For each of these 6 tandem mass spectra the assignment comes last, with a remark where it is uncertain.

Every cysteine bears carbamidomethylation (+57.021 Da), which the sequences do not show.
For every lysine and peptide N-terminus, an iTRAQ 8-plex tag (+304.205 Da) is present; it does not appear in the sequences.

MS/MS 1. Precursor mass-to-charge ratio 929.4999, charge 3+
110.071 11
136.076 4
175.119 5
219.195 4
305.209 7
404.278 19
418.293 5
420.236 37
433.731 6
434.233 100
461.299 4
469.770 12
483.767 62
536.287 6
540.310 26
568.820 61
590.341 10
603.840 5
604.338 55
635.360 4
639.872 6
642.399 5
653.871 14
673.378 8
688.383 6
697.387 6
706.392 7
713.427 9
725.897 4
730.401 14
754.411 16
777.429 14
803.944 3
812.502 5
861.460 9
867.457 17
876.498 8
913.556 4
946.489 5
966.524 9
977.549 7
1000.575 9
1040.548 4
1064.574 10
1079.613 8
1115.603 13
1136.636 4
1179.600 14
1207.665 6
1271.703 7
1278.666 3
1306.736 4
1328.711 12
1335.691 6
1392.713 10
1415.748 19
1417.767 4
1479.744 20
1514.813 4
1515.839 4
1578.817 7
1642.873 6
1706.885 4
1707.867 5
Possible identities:
1. VGPDGHVLGAVSGGVDSTVAAVLM[+15.9949]TR at M+1 | 99%
Intensity explained: 85%; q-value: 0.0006
Ions assigned:
110.071 11 imm. H
136.076 4 unassigned
175.119 5 y1
219.195 4 unassigned
305.209 7 cleaved tag
404.278 19 b1
418.293 5 unassigned
420.236 37 unassigned
433.731 6 unassigned
434.233 100 b6++
461.299 4 b2
469.770 12 unassigned
483.767 62 b7++
536.287 6 y4
540.310 26 b8++
568.820 61 b9++
590.341 10 unassigned
603.840 5 unassigned
604.338 55 b10++
635.360 4 y5
639.872 6 unassigned
642.399 5 unassigned
653.871 14 b11++
673.378 8 b4
688.383 6 y6-H2O
697.387 6 b12++
706.392 7 y6
713.427 9 y7-CH4SO
725.897 4 b13++
730.401 14 b5
754.411 16 b14++
777.429 14 y7
803.944 3 b15++
812.502 5 y8-CH4SO
861.460 9 b16++
867.457 17 b6
876.498 8 y8
913.556 4 unassigned
946.489 5 b18-H2O++
966.524 9 b7
977.549 7 y9
1000.575 9 y10-CH4SO
1040.548 4 b20++
1064.574 10 y10
1079.613 8 b8
1115.603 13 y11-CH4SO
1136.636 4 b9
1179.600 14 y11
1207.665 6 b10
1271.703 7 unassigned
1278.666 3 y12
1306.736 4 b11
1328.711 12 y14-CH4SO
1335.691 6 y13
1392.713 10 y14
1415.748 19 y15-CH4SO
1417.767 4 unassigned
1479.744 20 y15
1514.813 4 y16-CH4SO
1515.839 4 unassigned
1578.817 7 y16
1642.873 6 y18-CH4SO
1706.885 4 y18
1707.867 5 unassigned

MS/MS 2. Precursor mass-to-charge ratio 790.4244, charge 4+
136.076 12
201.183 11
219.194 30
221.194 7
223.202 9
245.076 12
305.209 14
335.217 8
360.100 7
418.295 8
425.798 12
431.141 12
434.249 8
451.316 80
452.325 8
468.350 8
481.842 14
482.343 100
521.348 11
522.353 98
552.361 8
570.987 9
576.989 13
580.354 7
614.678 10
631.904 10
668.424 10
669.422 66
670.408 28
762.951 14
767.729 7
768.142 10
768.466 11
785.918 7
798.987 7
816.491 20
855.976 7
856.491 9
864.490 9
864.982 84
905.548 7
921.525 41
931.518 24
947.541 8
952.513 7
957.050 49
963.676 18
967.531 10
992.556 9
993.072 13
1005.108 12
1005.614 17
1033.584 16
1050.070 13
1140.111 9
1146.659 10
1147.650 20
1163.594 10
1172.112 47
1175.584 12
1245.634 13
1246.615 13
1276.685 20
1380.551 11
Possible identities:
1. KLLPW[+15.9949]FDGM[+15.9949]LAADEDFFAK | 55%
2. KLLP[+15.9949]WFDGM[+15.9949]LAADEDFFAK | 20%
3. none of these | 25%
Localization is not certain.
Ions assigned (first sequence):
136.076 12 unassigned
201.183 11 unassigned
219.194 30 unassigned
221.194 7 unassigned
223.202 9 unassigned
245.076 12 internal DE
305.209 14 cleaved tag
335.217 8 y3++
360.100 7 internal DED
418.295 8 unassigned
425.798 12 b2++
431.141 12 internal ADED
434.249 8 unassigned
451.316 80 y1
452.325 8 unassigned
468.350 8 unassigned
481.842 14 unassigned
482.343 100 b3++
521.348 11 unassigned
522.353 98 y2
552.361 8 unassigned
570.987 9 unassigned
576.989 13 unassigned
580.354 7 unassigned
614.678 10 unassigned
631.904 10 b5++
668.424 10 unassigned
669.422 66 y3
670.408 28 unassigned
762.951 14 b7++
767.729 7 unassigned
768.142 10 unassigned
768.466 11 unassigned
785.918 7 precursor-H2O++++
798.987 7 unassigned
816.491 20 y4
855.976 7 b9-H2O++
856.491 9 unassigned
864.490 9 unassigned
864.982 84 b9++
905.548 7 unassigned
921.525 41 b10++
931.518 24 y5
947.541 8 unassigned
952.513 7 unassigned
957.050 49 b11++
963.676 18 b3
967.531 10 unassigned
992.556 9 b12++
993.072 13 unassigned
1005.108 12 unassigned
1005.614 17 unassigned
1033.584 16 unassigned
1050.070 13 b13++
1140.111 9 unassigned
1146.659 10 unassigned
1147.650 20 unassigned
1163.594 10 b15-NH3++
1172.112 47 b15++
1175.584 12 y7
1245.634 13 b16++
1246.615 13 y8
1276.685 20 unassigned
1380.551 11 unassigned

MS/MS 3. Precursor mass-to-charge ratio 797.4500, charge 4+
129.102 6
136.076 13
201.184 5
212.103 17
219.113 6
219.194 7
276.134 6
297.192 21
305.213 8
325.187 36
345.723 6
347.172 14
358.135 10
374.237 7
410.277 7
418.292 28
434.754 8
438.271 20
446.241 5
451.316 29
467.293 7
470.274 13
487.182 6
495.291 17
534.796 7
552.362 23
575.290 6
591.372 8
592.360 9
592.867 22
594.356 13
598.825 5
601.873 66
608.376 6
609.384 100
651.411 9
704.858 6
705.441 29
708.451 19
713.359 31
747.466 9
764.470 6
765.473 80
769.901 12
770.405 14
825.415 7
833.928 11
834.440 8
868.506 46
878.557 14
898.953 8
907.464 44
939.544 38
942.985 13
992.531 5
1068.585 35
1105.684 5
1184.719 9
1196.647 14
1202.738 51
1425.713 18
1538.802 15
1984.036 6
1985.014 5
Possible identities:
1. ISSLYAEQNDLQFAVPGGLIGVGTK at M+1 | 99%
Intensity explained: 75%; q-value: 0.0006
Ions assigned:
129.102 6 unassigned
136.076 13 imm. Y
201.184 5 unassigned
212.103 17 internal PGG
219.113 6 internal FA
219.194 7 unassigned
276.134 6 internal QF
297.192 21 unassigned
305.213 8 cleaved tag
325.187 36 internal AVPG
345.723 6 y4-H2O++
347.172 14 internal QFA
358.135 10 internal QND
374.237 7 y5-H2O++
410.277 7 unassigned
418.292 28 b1
434.754 8 unassigned
438.271 20 internal PGGLI
446.241 5 internal QFAV
451.316 29 y1
467.293 7 unassigned
470.274 13 unassigned
487.182 6 unassigned
495.291 17 internal PGGLIG
534.796 7 unassigned
552.362 23 y2
575.290 6 unassigned
591.372 8 y3-H2O
592.360 9 b3
592.867 22 y10-H2O++
594.356 13 unassigned
598.825 5 unassigned
601.873 66 y10++
608.376 6 unassigned
609.384 100 y3
651.411 9 y11++
704.858 6 unassigned
705.441 29 b4
708.451 19 y4
713.359 31 unassigned
747.466 9 y5-H2O
764.470 6 unassigned
765.473 80 y5
769.901 12 unassigned
770.405 14 unassigned
825.415 7 unassigned
833.928 11 unassigned
834.440 8 unassigned
868.506 46 b5
878.557 14 y6
898.953 8 unassigned
907.464 44 unassigned
939.544 38 b6
942.985 13 unassigned
992.531 5 unassigned
1068.585 35 b7
1105.684 5 y9
1184.719 9 y10-H2O
1196.647 14 b8
1202.738 51 y10
1425.713 18 b10
1538.802 15 b11
1984.036 6 b15
1985.014 5 unassigned

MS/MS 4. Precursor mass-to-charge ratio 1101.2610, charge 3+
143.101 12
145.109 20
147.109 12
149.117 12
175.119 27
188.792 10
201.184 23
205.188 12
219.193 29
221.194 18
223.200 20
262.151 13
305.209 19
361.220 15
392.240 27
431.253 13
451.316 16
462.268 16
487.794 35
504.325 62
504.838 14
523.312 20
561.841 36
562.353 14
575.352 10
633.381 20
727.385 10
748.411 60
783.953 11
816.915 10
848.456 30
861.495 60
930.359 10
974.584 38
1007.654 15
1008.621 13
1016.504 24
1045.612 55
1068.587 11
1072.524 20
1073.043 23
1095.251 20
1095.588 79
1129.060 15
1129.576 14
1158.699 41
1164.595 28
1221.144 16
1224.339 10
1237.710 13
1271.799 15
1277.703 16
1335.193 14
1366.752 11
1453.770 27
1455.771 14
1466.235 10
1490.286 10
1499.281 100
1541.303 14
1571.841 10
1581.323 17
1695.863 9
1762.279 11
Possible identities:
1. SLQDIIAILGM[+31.9898]DELSEDDKLTVSR | 85%
2. none of these | 15%
Intensity explained: 58%; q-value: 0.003
Ions assigned:
143.101 12 unassigned
145.109 20 unassigned
147.109 12 unassigned
149.117 12 unassigned
175.119 27 y1
188.792 10 unassigned
201.184 23 unassigned
205.188 12 unassigned
219.193 29 unassigned
221.194 18 unassigned
223.200 20 unassigned
262.151 13 y2
305.209 19 unassigned
361.220 15 y3
392.240 27 b1
431.253 13 unassigned
451.316 16 unassigned
462.268 16 y4
487.794 35 unassigned
504.325 62 y6++
504.838 14 unassigned
523.312 20 unassigned
561.841 36 y7++
562.353 14 unassigned
575.352 10 y5
633.381 20 b3
727.385 10 y10++
748.411 60 b4
783.953 11 unassigned
816.915 10 unassigned
848.456 30 y12++
861.495 60 b5
930.359 10 unassigned
974.584 38 b6
1007.654 15 y6
1008.621 13 unassigned
1016.504 24 unassigned
1045.612 55 b7
1068.587 11 unassigned
1072.524 20 y16++
1073.043 23 unassigned
1095.251 20 precursor-H2O+++
1095.588 79 precursor-NH3+++
1129.060 15 y17++
1129.576 14 unassigned
1158.699 41 b8
1164.595 28 y18++
1221.144 16 y19++
1224.339 10 unassigned
1237.710 13 y8
1271.799 15 b9
1277.703 16 y20++
1335.193 14 y21++
1366.752 11 y9
1453.770 27 y10
1455.771 14 y23++
1466.235 10 unassigned
1490.286 10 unassigned
1499.281 100 unassigned
1541.303 14 unassigned
1571.841 10 unassigned
1581.323 17 unassigned
1695.863 9 unassigned
1762.279 11 unassigned

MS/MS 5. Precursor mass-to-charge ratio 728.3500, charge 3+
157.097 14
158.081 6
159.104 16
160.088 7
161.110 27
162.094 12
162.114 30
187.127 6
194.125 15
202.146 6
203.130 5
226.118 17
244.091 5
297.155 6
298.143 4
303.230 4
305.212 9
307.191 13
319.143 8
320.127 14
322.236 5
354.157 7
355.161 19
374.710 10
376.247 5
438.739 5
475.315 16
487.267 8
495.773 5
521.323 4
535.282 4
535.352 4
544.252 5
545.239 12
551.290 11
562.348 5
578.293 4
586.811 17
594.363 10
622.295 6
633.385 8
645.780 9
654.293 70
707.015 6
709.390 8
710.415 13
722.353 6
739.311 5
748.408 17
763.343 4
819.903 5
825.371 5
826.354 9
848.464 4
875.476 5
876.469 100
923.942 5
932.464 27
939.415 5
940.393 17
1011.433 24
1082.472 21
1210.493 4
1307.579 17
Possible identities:
1. AVSADQPQAANSGHPGAPM[+15.9949]G | 90%
2. AVSADQPQAANSGHPGAP[+15.9949]MG | 5%
Localization is not certain.
Intensity explained: 57%; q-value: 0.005
Ions assigned (first sequence):
157.097 14 unassigned
158.081 6 unassigned
159.104 16 unassigned
160.088 7 unassigned
161.110 27 unassigned
162.094 12 unassigned
162.114 30 unassigned
187.127 6 unassigned
194.125 15 unassigned
202.146 6 unassigned
203.130 5 unassigned
226.118 17 internal QP
244.091 5 internal DQ
297.155 6 internal PQA
298.143 4 unassigned
303.230 4 unassigned
305.212 9 cleaved tag
307.191 13 unassigned
319.143 8 unassigned
320.127 14 y3
322.236 5 unassigned
354.157 7 unassigned
355.161 19 unassigned
374.710 10 unassigned
376.247 5 b1
438.739 5 unassigned
475.315 16 b2
487.267 8 unassigned
495.773 5 unassigned
521.323 4 unassigned
535.282 4 unassigned
535.352 4 unassigned
544.252 5 unassigned
545.239 12 y6
551.290 11 unassigned
562.348 5 b3
578.293 4 unassigned
586.811 17 unassigned
594.363 10 unassigned
622.295 6 y14-CH4SO++
633.385 8 b4
645.780 9 y14-NH3++
654.293 70 y14++
707.015 6 precursor-CH4SO+++
709.390 8 unassigned
710.415 13 unassigned
722.353 6 precursor-H2O+++
739.311 5 y8
748.408 17 b5
763.343 4 unassigned
819.903 5 b14++
825.371 5 unassigned
826.354 9 y9
848.464 4 unassigned
875.476 5 unassigned
876.469 100 b6
923.942 5 b17-NH3++
932.464 27 b17++
939.415 5 unassigned
940.393 17 y10
1011.433 24 y11
1082.472 21 y12
1210.493 4 unassigned
1307.579 17 y14

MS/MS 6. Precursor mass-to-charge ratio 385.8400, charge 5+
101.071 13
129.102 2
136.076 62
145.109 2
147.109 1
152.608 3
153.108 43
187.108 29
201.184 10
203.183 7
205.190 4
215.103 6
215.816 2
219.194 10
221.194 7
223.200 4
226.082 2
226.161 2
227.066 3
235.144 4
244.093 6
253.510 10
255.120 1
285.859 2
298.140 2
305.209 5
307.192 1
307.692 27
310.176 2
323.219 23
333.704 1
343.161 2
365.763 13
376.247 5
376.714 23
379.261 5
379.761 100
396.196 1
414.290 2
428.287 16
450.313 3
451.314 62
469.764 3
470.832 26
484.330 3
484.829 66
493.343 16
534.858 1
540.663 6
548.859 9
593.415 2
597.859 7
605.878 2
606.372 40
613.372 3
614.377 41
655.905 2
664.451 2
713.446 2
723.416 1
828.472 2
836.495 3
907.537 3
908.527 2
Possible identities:
1. ALRLPLQDVYK at M+1 | 99%
Intensity explained: 69%; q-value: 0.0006
Ions assigned:
101.071 13 imm. Q
129.102 2 unassigned
136.076 62 imm. Y
145.109 2 unassigned
147.109 1 unassigned
152.608 3 unassigned
153.108 43 unassigned
187.108 29 internal DV-CO
201.184 10 unassigned
203.183 7 unassigned
205.190 4 unassigned
215.103 6 internal DV
215.816 2 unassigned
219.194 10 unassigned
221.194 7 unassigned
223.200 4 unassigned
226.082 2 unassigned
226.161 2 y1++
227.066 3 unassigned
235.144 4 unassigned
244.093 6 internal QD
253.510 10 unassigned
255.120 1 unassigned
285.859 2 unassigned
298.140 2 unassigned
305.209 5 cleaved tag
307.192 1 unassigned
307.692 27 y2++
310.176 2 unassigned
323.219 23 b3++
333.704 1 unassigned
343.161 2 internal QDV
365.763 13 unassigned
376.247 5 b1
376.714 23 unassigned
379.261 5 unassigned
379.761 100 b4++
396.196 1 unassigned
414.290 2 unassigned
428.287 16 b5++
450.313 3 unassigned
451.314 62 y1
469.764 3 y5-H2O++
470.832 26 unassigned
484.330 3 unassigned
484.829 66 b6++
493.343 16 unassigned
534.858 1 unassigned
540.663 6 unassigned
548.859 9 b7++
593.415 2 unassigned
597.859 7 b8-NH3++
605.878 2 unassigned
606.372 40 b8++
613.372 3 unassigned
614.377 41 y2
655.905 2 b9++
664.451 2 unassigned
713.446 2 y3
723.416 1 unassigned
828.472 2 y4
836.495 3 unassigned
907.537 3 unassigned
908.527 2 unassigned

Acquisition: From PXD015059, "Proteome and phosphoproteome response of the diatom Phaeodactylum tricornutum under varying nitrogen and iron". Origin (species): Phaeodactylum tricornutum. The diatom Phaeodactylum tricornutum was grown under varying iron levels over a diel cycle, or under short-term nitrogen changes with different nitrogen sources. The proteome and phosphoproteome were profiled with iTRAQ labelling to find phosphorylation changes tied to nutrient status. Protease for the digest: trypsin. Instrument for these spectra: LTQ Orbitrap Velos.